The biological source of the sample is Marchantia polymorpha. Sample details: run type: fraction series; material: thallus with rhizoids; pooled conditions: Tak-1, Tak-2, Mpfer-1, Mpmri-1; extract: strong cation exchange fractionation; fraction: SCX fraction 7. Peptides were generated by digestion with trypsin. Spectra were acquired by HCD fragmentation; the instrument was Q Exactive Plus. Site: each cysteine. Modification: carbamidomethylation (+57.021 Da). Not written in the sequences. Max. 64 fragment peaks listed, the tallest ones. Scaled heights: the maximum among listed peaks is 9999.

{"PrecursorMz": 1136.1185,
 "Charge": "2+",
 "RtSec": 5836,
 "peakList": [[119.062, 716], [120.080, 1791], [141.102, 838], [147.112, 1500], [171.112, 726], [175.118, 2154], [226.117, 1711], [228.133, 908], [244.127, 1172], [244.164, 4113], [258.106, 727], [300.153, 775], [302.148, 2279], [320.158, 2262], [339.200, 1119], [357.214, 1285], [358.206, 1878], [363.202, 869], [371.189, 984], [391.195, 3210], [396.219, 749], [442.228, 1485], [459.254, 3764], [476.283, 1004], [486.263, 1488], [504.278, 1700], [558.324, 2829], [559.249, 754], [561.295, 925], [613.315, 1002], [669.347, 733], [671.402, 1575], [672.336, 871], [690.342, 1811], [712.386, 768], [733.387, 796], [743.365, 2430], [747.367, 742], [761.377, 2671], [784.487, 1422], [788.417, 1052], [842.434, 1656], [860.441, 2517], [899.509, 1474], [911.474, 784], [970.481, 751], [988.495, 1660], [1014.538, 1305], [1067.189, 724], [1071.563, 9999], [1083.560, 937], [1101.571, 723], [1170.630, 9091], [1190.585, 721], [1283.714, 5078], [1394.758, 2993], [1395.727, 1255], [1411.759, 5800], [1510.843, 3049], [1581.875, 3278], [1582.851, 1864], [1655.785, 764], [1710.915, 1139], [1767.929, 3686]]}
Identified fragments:
147.112 y(1)
244.164 y(2)
358.206 y(3)
459.254 y(4)
558.324 y(5)
671.402 y(6)
784.487 y(7)
899.509 y(8)
1014.538 y(9)
1071.563 y(10)
1170.630 y(11)
1283.714 y(12)
1411.759 y(13)
1510.843 y(14)
1581.875 y(15)
1710.915 y(16)
1767.929 y(17)
320.158 b(3)
391.195 b(4)
504.278 b(5)
561.295 b(6)
690.342 b(7)
761.377 b(8)
860.441 b(9)
988.495 b(10)
442.228 y(4)-NH3
302.148 b(3)-H2O
486.263 b(5)-H2O
672.336 b(7)-H2O
743.365 b(8)-H2O
842.434 b(9)-H2O
363.202 a(4)
476.283 a(5)
733.387 a(8)
171.112 internal LG
226.117 internal TAA-H2O
228.133 internal VQ
244.127 internal TAA
258.106 internal GEA
300.153 internal LGE
357.214 internal TAAL
371.189 internal ALGE
120.080 immonium F
Peptide: FTAALGEAVQIVGDDLLVTNPK [99%]
Mass error: +2.9 ppm
Matched intensity: 82%
Bond coverage: 19 of 21
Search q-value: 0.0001
From protein: phosphopyruvate hydratase (AXG93_1783s1050, A0A176VF03)
Protein's organism: Marchantia polymorpha